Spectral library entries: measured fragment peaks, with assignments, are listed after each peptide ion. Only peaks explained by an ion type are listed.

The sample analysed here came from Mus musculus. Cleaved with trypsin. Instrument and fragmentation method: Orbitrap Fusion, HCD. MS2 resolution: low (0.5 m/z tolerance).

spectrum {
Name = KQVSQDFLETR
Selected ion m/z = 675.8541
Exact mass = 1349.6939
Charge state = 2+
1. 175.1; 309 = y(1)
2. 239.2; 237 = b(2)-H2O
3. 240.2; 338 = b(2)-NH3
4. 257.2; 175 = b(2)
5. 276.2; 399 = y(2)
6. 333.2; 192 = y(5)²⁺
7. 338.3; 139 = b(3)-H2O
8. 356.3; 206 = b(3)
9. 387.3; 162 = y(3)-H2O
10. 405.3; 116 = y(3)
11. 518.3; 175 = y(4)
12. 665.5; 281 = y(5)
13. 666.6; 457 = parent-H2O²⁺
14. 762.4; 120 = y(6)-H2O
15. 780.5; 244 = y(6)
16. 781.5; 131 = y(6) 13C
17. 908.5; 219 = y(7)
18. 909.5; 125 = y(7) 13C
19. 995.6; 759 = y(8)
20. 996.5; 435 = y(8) 13C
21. 1075.5; 100 = b(9)
22. 1094.6; 999 = y(9)
23. 1095.6; 702 = y(9) 13C
24. 1204.6; 53 = y(10)-H2O
25. 1222.6; 398 = y(10)
26. 1223.7; 310 = y(10) 13C
}
How sure: 99%

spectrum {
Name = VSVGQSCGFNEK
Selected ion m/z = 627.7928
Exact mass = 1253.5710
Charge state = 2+
1. 129.1; 105 = y(1)-H2O
2. 147.1; 98 = y(1)
3. 159.1; 674 = a(2)
4. 187.1; 411 = b(2)
5. 268.2; 183 = b(3)-H2O
6. 343.3; 62 = b(4)
7. 372.2; 94 = y(3)-H2O
8. 390.2; 116 = y(3)
9. 534.9; 104 = y(10)²⁺
10. 594.4; 145 = y(5)
11. 618.9; 115 = parent-H2O²⁺
12. 697.3; 198 = y(6)
13. 698.4; 75 = y(6) 13C
14. 766.4; 36 = y(7)-H2O
15. 784.3; 519 = y(7)
16. 785.3; 236 = y(7) 13C
17. 837.4; 152 = a(9)
18. 894.5; 42 = y(8)-H2O
19. 895.4; 120 = y(8)-NH3
20. 896.4; 56 = y(8)-NH3 13C
21. 912.4; 147 = y(8)
22. 952.4; 159 = y(9)-NH3
23. 969.5; 999 = y(9)
24. 970.5; 526 = y(9) 13C
25. 1051.5; 35 = y(10)-NH3
26. 1068.5; 346 = y(10)
27. 1069.5; 180 = y(10) 13C
28. 1108.5; 18 = b(11)
29. 1155.5; 171 = y(11)
30. 1156.5; 110 = y(11) 13C
}
How sure: 99%

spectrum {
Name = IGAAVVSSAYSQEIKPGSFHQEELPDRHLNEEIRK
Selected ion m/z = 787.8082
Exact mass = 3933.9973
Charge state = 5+
1. 129.1; 411 = y(1)-H2O
2. 143.1; 264 = a(2)
3. 171.1; 999 = b(2)
4. 242.2; 796 = b(3)
5. 313.2; 538 = b(4)
6. 384.2; 310 = a(5)
7. 398.2; 177 = y(3)-H2O
8. 412.3; 350 = b(5)
9. 413.2; 112 = b(5) 13C
10. 416.4; 203 = y(3)
11. 511.4; 93 = b(6)
12. 598.1; 333 = y(9)²⁺
13. 760.6; 462 = y(12)²⁺
14. 853.8; 529 = y(21)³⁺
15. 934.8; 414 = y(23)³⁺
16. 953.7; 474 = y(15)²⁺
17. 977.5; 399 = y(24)³⁺
18. 1060.7; 709 = y(26)³⁺
19. 1084.4; 365 = y(27)³⁺
20. 1113.5; 742 = y(28)³⁺
21. 1175.4; 651 = y(30)³⁺
22. 1208.8; 153 = b(23)²⁺
23. 1216.4; 925 = y(20)²⁺
24. 1337.0; 87 = y(22)²⁺
}
How sure: 99%

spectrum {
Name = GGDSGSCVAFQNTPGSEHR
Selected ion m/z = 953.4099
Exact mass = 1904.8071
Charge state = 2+
1. 175.1; 217 = y(1)
2. 312.2; 223 = y(2)
3. 317.1; 93 = b(4)
4. 356.1; 53 = b(5)-H2O
5. 374.2; 71 = b(5)
6. 441.2; 117 = y(3)
7. 443.1; 47 = b(6)-H2O
8. 461.3; 47 = b(6)
9. 528.2; 113 = y(4)
10. 546.2; 126 = b(7)-H2O
11. 564.2; 104 = b(7)
12. 585.3; 61 = y(5)
13. 635.3; 80 = a(8)
14. 645.3; 119 = b(8)-H2O
15. 663.3; 178 = b(8)
16. 682.4; 999 = y(6)
17. 683.3; 182 = y(6) 13C
18. 714.4; 102 = y(13)-H2O²⁺
19. 723.6; 85 = y(13)²⁺
20. 734.3; 181 = b(9)
21. 783.4; 331 = y(7)
22. 839.0; 186 = y(16)²⁺
23. 881.4; 174 = b(10)
24. 897.5; 419 = y(8)
25. 944.3; 598 = parent-H2O²⁺
26. 1007.4; 61 = y(9)-H2O
27. 1009.4; 79 = b(11)
28. 1025.5; 395 = y(9)
29. 1026.5; 136 = y(9) 13C
30. 1155.5; 93 = y(10)-NH3
31. 1172.6; 573 = y(10)
32. 1173.6; 217 = y(10) 13C
33. 1224.5; 92 = b(13)
34. 1243.6; 657 = y(11)
35. 1244.6; 325 = y(11) 13C
36. 1342.7; 95 = y(12)
37. 1343.6; 56 = y(12) 13C
38. 1445.8; 27 = y(13)
}
How sure: 99%

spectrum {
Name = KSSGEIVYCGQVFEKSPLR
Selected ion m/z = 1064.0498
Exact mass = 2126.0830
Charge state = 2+
1. 175.1; 201 = y(1)
2. 198.2; 46 = b(2)-H2O
3. 216.2; 56 = b(2)
4. 303.2; 48 = b(3)
5. 343.2; 60 = b(4)-NH3
6. 385.3; 252 = y(3)
7. 461.3; 71 = a(5)
8. 471.3; 109 = b(5)-H2O
9. 472.3; 384 = y(4)
10. 473.4; 110 = y(4) 13C
11. 489.3; 301 = b(5)
12. 574.4; 273 = a(6)
13. 584.3; 78 = b(6)-H2O
14. 600.5; 238 = y(5)
15. 601.4; 97 = y(5) 13C
16. 602.4; 467 = b(6)
17. 603.4; 160 = b(6) 13C
18. 673.4; 163 = a(7)
19. 683.4; 101 = b(7)-H2O
20. 701.5; 588 = b(7)
21. 702.5; 220 = b(7) 13C
22. 729.5; 122 = y(6)
23. 763.7; 89 = y(13)²⁺
24. 836.6; 91 = a(8)
25. 864.5; 229 = b(8)
26. 865.6; 160 = b(8) 13C
27. 876.6; 289 = y(7)
28. 877.6; 156 = y(7) 13C
29. 956.8; 466 = y(17)²⁺
30. 967.5; 185 = b(9)
31. 975.7; 249 = y(8)
32. 976.7; 105 = y(8) 13C
33. 1000.3; 745 = y(18)²⁺
34. 1055.4; 999 = parent-H2O²⁺
35. 1103.7; 112 = y(9)
36. 1152.6; 78 = b(11)
37. 1160.7; 414 = y(10)
38. 1161.7; 275 = y(10) 13C
39. 1251.6; 125 = b(12)
40. 1252.6; 75 = b(12) 13C
41. 1263.7; 631 = y(11)
42. 1264.7; 441 = y(11) 13C
43. 1398.8; 36 = b(13)
44. 1399.7; 28 = b(13) 13C
45. 1409.8; 44 = y(12)-NH3
46. 1426.7; 577 = y(12)
47. 1427.7; 496 = y(12) 13C
48. 1525.8; 158 = y(13)
49. 1526.9; 174 = y(13) 13C
50. 1527.8; 82 = b(14)
51. 1528.8; 18 = b(14) 13C
52. 1639.0; 44 = y(14)
53. 1768.0; 13 = y(15)
}
How sure: 99%